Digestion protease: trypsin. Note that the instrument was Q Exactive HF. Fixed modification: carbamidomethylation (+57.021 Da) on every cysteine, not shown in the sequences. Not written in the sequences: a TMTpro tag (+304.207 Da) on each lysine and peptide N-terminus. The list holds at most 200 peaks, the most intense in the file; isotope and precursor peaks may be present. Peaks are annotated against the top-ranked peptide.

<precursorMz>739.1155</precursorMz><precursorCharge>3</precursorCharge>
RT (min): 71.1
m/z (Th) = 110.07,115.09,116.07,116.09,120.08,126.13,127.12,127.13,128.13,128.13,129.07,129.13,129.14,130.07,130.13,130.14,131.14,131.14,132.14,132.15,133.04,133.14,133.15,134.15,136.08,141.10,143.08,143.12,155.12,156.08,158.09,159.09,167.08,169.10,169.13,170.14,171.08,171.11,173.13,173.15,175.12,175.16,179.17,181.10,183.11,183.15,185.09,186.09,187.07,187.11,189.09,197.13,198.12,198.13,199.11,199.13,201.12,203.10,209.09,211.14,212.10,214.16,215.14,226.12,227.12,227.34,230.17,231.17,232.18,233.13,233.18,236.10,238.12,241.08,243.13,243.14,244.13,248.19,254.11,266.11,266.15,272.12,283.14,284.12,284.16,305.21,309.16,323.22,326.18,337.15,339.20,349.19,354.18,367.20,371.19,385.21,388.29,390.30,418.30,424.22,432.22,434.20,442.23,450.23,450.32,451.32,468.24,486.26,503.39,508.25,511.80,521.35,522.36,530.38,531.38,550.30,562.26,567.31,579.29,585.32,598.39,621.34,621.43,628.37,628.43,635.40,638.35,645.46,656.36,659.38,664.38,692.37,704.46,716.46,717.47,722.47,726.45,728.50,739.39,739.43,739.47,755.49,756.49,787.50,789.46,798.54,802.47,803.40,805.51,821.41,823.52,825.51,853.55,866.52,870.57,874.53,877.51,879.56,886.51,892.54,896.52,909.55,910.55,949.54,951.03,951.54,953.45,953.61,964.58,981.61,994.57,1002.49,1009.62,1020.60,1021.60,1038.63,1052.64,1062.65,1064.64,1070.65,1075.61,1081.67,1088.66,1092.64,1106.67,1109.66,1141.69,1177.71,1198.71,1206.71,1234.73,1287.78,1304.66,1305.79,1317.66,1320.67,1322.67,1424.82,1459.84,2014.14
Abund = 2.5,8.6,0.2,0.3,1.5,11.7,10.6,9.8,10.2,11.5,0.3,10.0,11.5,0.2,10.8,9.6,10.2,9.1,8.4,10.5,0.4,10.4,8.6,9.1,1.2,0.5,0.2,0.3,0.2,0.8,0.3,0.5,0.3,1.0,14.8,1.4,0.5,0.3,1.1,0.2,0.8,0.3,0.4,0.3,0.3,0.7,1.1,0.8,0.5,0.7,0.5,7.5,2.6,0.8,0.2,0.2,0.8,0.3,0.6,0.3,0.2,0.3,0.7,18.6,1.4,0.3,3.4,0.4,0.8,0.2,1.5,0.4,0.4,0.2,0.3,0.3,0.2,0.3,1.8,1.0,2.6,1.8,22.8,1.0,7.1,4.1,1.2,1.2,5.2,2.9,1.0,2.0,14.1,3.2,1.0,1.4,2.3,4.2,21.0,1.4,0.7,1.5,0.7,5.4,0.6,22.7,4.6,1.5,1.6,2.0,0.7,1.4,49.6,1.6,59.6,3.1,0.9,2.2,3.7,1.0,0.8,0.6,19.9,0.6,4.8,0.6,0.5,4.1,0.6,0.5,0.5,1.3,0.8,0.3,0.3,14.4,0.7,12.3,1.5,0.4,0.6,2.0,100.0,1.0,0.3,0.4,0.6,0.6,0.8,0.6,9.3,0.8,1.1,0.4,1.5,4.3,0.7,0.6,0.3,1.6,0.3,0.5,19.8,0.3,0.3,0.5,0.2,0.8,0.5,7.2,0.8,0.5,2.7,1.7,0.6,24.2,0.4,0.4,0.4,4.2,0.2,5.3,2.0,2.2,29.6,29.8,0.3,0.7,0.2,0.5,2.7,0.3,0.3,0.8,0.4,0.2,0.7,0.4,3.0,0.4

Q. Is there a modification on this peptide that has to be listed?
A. No reportable modification.

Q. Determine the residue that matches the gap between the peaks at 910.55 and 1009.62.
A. The gap is 99.07, which matches valine (V), residue mass 99.07.

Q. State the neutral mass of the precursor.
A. The calculation (m/z − 1.00728) × 3 returns 2214.325 Da.

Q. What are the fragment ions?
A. 756.49 = b4+ | 531.38 = b2+ | 522.36 = y2+ | 1109.66 = b8+ | 1106.67 = y8+ | 1038.63 = b7+ | 283.14 = internal PQG | 451.32 = y1+ | 418.30 = b1+ | 621.43 = y3+ | 910.55 = y6+ | 226.12 = internal PQ | 169.13 = internal PV-CO | 722.47 = y4+ | 354.18 = internal QPQ | 728.50 = a4+ | 126.13 = tag reporter | 129.14 = tag reporter | 128.13 = tag reporter | 130.13 = tag reporter | 127.12 = tag reporter | 132.15 = tag reporter | 133.14 = tag reporter | 128.13 = tag reporter | 131.14 = tag reporter | 129.13 = tag reporter | 127.13 = tag reporter | 130.14 = tag reporter | 823.52 = y5+ | 134.15 = tag reporter | 131.14 = tag reporter | 133.15 = tag reporter | 132.14 = tag reporter | 197.13 = internal PV | 981.61 = b6+ | 284.16 = internal PVS | 1081.67 = a8+ | 628.43 = b3+ | 390.30 = a1+ | 305.21 = cleaved tag | 579.29 = internal PQPQGA | 550.30 = internal PQGAPV | 1459.84 = y12+ | 1234.73 = y10+ | 1009.62 = y7+ | 198.12 = internal PQ-CO | 266.15 = internal PVS-H2O | 1092.64 = b8-NH3+ | 1088.66 = y8-H2O+ | 508.25 = internal PQPQG | 892.54 = y6-H2O+ | 503.39 = a2+ | 486.26 = internal PVSTT | 385.21 = internal PVST | 170.14 = internal PV-CO isotope | 227.12 = internal PQ isotope | 853.55 = b5+ | 173.13 = internal TV-CO | 185.09 = internal TT-H2O | 339.20 = internal LPQ | 169.10 = internal AP | 585.32 = internal PVSTTV | 1305.79 = b10+ | 198.13 = internal PV isotope | 953.61 = a6+ | 186.09 = internal QG | 201.12 = internal TV | 704.46 = y4-H2O+ | 805.51 = y5-H2O+ | 187.11 = internal VS | 183.15 = internal LP-CO | 1177.71 = y9+ | 171.08 = internal ST-H2O | 1206.71 = b9+ | 964.58 = b6-NH3+ | 141.10 = internal AP-CO | 189.09 = internal ST | 171.11 = internal VA | 143.12 = internal VA-CO | 203.10 = internal TT | 1287.78 = b10-H2O+ | 129.07 = internal GA | 211.14 = internal LP | 183.11 = internal TV-H2O | 158.09 = internal QG-CO | 199.13 = internal PQ-CO isotope

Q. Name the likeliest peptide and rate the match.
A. ILPQPQGAPVSTTVAK, probability 99%